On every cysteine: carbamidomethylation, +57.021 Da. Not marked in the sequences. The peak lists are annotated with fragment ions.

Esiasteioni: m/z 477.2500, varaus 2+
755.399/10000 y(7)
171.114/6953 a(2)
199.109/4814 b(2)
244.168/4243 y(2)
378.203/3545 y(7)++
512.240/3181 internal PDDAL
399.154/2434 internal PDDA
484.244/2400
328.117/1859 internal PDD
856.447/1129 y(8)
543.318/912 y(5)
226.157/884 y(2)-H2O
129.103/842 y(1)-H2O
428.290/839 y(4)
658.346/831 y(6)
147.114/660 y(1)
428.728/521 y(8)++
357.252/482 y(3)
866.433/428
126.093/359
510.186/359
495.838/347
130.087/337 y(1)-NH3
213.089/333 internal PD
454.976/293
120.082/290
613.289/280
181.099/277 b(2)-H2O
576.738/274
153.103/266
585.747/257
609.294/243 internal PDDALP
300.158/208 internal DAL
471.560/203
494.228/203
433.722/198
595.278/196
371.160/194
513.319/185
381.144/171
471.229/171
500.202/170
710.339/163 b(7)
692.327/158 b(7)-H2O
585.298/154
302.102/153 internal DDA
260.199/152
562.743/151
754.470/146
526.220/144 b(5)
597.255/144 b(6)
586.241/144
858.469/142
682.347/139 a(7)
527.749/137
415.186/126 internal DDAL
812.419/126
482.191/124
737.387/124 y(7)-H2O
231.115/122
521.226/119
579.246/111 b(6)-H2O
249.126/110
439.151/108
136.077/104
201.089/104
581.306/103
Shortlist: {"PTPDDALPK": "90%"}
Molecular formula: C42H68N10O15; Monoisotopic mass: 952.4866 Da; Error: -1.2 ppm; Organism: Homo sapiens; Stretches of unproven order: none

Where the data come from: Sample organism: Homo sapiens. The spectra were recorded with HCD fragmentation.